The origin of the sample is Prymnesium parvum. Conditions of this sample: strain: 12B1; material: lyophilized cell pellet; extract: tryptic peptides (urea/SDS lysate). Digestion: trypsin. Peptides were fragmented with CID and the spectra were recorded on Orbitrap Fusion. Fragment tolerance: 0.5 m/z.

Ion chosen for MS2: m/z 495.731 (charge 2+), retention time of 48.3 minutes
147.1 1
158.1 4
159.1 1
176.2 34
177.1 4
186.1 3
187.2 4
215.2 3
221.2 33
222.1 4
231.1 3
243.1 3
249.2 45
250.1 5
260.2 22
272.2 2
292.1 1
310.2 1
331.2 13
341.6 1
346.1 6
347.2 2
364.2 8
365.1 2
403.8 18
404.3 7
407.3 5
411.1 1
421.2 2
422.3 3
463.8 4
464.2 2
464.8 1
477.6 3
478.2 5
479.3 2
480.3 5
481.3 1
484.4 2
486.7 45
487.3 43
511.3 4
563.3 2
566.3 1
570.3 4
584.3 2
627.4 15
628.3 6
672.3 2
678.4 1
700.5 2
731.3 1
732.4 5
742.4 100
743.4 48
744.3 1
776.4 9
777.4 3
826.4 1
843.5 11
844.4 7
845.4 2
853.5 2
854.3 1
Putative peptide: FTDGYM(+15.99)IK, probability 99%
Modifications: oxidation on M6
Chemical formula: C45H67N9O14S
Theoretical neutral mass: 989.4528 Da
Explained intensity: 63%
Backbone bonds with an ion: 7 of 7
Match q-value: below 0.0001
Protein's organism: Prymnesium parvum
Neutral mass: 989.447 Da
Residues the ladder does not order: none
What each peak is:
147.1 1 unassigned
158.1 4 unassigned
159.1 1 unassigned
176.2 34 unassigned
177.1 4 unassigned
186.1 3 unassigned
187.2 4 unassigned
215.2 3 unassigned
221.2 33 a2+
222.1 4 unassigned
231.1 3 b2-H2O+
243.1 3 y2-NH3+
249.2 45 b2+
250.1 5 unassigned
260.2 22 y2+
272.2 2 unassigned
292.1 1 unassigned
310.2 1 unassigned
331.2 13 unassigned
341.6 1 unassigned
346.1 6 b3-H2O+
347.2 2 unassigned
364.2 8 b3+
365.1 2 b3+ iso1
403.8 18 unassigned
404.3 7 unassigned
407.3 5 y3+
411.1 1 unassigned
421.2 2 b4+
422.3 3 y7++
463.8 4 unassigned
464.2 2 unassigned
464.8 1 unassigned
477.6 3 unassigned
478.2 5 unassigned
479.3 2 unassigned
480.3 5 unassigned
481.3 1 unassigned
484.4 2 unassigned
486.7 45 parent-H2O++
487.3 43 unassigned
511.3 4 unassigned
563.3 2 unassigned
566.3 1 unassigned
570.3 4 y4+
584.3 2 unassigned
627.4 15 y5+
628.3 6 y5+ iso1
672.3 2 unassigned
678.4 1 unassigned
700.5 2 unassigned
731.3 1 unassigned
732.4 5 unassigned
742.4 100 y6+
743.4 48 y6+ iso1
744.3 1 unassigned
776.4 9 unassigned
777.4 3 unassigned
826.4 1 unassigned
843.5 11 y7+
844.4 7 b7+
845.4 2 b7+ iso1
853.5 2 unassigned
854.3 1 unassigned